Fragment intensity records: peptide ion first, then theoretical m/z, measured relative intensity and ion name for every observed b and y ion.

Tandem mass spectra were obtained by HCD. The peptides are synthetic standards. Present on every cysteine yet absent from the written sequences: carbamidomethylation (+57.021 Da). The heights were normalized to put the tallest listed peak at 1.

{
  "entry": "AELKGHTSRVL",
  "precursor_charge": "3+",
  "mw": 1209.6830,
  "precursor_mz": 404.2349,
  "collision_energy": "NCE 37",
  "peak_mz": [132.102,201.087,231.170,356.709,385.219,387.271,449.267,474.303,505.809,570.330,575.351,712.410,769.432,897.526],
  "abundance": [0.04,0.24,0.03,0.18,0.12,0.05,0.35,0.41,0.08,0.02,0.87,0.24,1.00,0.12],
  "ann": ["y1","b2","y2","y6^2+","y7^2+","y3","y8^2+","y4","y9^2+","y10^2+","y5","y6","y7","y8"]
}

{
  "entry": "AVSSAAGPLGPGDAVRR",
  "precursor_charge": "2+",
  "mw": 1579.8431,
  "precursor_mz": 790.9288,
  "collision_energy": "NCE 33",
  "peak_mz": [171.113,175.119,258.145,345.177,414.228,416.214,430.288,487.251,501.326,519.296,544.273,547.807,583.325,616.353,618.844,641.325,662.360,705.876,754.409,755.410,770.427,811.431,827.448,1037.585,1080.532,1094.607,1165.644,1236.681,1323.713,1406.739],
  "abundance": [0.20,0.69,0.11,0.06,0.06,0.13,0.02,0.11,1.00,0.36,0.09,0.39,0.27,0.02,0.18,0.05,0.27,0.44,0.17,0.10,0.23,0.19,0.16,0.13,0.15,0.18,0.10,0.05,0.02,0.20],
  "ann": ["b2","y1","b3","b4","y8^2+","b5","y3","b6","y4","y10^2+","b7","y11^2+","y12^2+","y5","y13^2+","b8","y14^2+","y15^2+","b9","y16^2+","y7","b10","y8","y10","b13","y11","y12","y13","y14","b16"]
}

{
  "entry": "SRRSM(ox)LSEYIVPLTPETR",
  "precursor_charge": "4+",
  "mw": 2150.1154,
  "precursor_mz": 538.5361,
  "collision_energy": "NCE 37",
  "peak_mz": [175.119,251.635,276.167,302.158,405.209,407.227,417.716,482.237,502.262,563.769,603.310,620.311,669.845,716.394,718.372,774.914,813.446,912.515,1126.531],
  "abundance": [0.10,0.10,0.24,0.03,0.05,0.11,0.02,0.70,0.52,1.00,0.38,0.73,0.32,0.17,0.02,0.02,0.80,0.02,0.04],
  "ann": ["y1","y4^2+","y2","y5^2+","y3","y7^2+","b7^2+","b8^2+","y4","b9^2+","y5","b10^2+","b11^2+","y6","b12^2+","b13^2+","y7","y8","b9"]
}

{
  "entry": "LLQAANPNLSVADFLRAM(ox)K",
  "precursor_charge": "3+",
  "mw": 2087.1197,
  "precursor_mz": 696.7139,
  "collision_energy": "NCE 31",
  "peak_mz": [147.113,227.175,294.148,355.234,365.185,391.223,426.271,484.255,497.308,521.286,533.789,577.305,611.351,633.847,634.370,690.869,708.404,739.395,781.439,796.417,822.447,831.935,867.454,896.466,931.483,967.503,988.025,1066.571,1153.603,1266.688,1380.730,1477.783,1591.826],
  "abundance": [0.07,0.29,0.02,0.17,0.03,0.03,0.07,0.04,0.04,0.06,0.02,0.06,0.03,0.07,0.07,0.04,0.06,1.00,0.14,0.29,0.03,0.26,0.42,0.14,0.29,0.34,0.06,0.13,0.30,0.08,0.03,0.12,0.03],
  "ann": ["y1","b2","y2","b3","y3","y6^2+","b4","y8^2+","b5","y4","y9^2+","y10^2+","b6","y11^2+","y5","y12^2+","b7","y13^2+","y6","y14^2+","b8","y15^2+","y16^2+","y7","y17^2+","y8","y18^2+","y9","y10","y11","y12","y13","y14"]
}

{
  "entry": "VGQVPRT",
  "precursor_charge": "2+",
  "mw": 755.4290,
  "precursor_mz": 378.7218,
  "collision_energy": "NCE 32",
  "peak_mz": [157.097,276.167,285.156,373.219,472.288,600.346,657.368],
  "abundance": [0.12,0.05,0.16,0.60,0.32,0.19,1.00],
  "ann": ["b2","y2","b3","y3","y4","y5","y6"]
}

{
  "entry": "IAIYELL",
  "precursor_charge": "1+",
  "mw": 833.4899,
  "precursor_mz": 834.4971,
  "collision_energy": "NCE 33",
  "peak_mz": [132.102,185.128,245.186,298.213,374.229,461.276,537.292,590.318,703.403],
  "abundance": [0.09,0.86,0.43,1.00,0.05,0.18,0.05,0.51,0.04],
  "ann": ["y1","b2","y2","b3","y3","b4","y4","b5","b6"]
}

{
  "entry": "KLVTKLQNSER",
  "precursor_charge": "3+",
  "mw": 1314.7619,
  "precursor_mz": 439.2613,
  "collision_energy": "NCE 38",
  "peak_mz": [175.119,242.186,304.162,391.194,437.741,442.302,505.237,537.799,594.341,633.295,746.379,874.474,975.522,1074.590],
  "abundance": [0.24,0.07,0.05,0.16,0.18,0.09,0.35,0.04,0.02,0.62,1.00,0.31,0.38,0.04],
  "ann": ["y1","b2","y2","y3","y7^2+","b4","y4","y9^2+","y10^2+","y5","y6","y7","y8","y9"]
}

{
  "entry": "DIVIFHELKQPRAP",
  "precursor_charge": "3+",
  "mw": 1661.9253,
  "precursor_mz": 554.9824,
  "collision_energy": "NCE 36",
  "peak_mz": [116.071,187.108,220.634,229.118,328.187,343.209,348.711,440.262,441.271,469.775,538.304,568.320,611.838,612.343,668.380,696.415,717.914,809.499,938.542,1075.601,1222.669,1223.678],
  "abundance": [0.08,0.03,0.01,0.78,0.23,0.07,0.02,0.92,0.17,0.04,1.00,0.45,0.85,0.54,0.58,0.47,0.77,0.56,0.67,0.22,0.11,0.07],
  "ann": ["y1","y2","y4^2+","b2","b3","y3","y6^2+","y4","b4","y8^2+","y9^2+","y5","y10^2+","b10^2+","y11^2+","y6","y12^2+","y7","y8","y9","y10","b10"]
}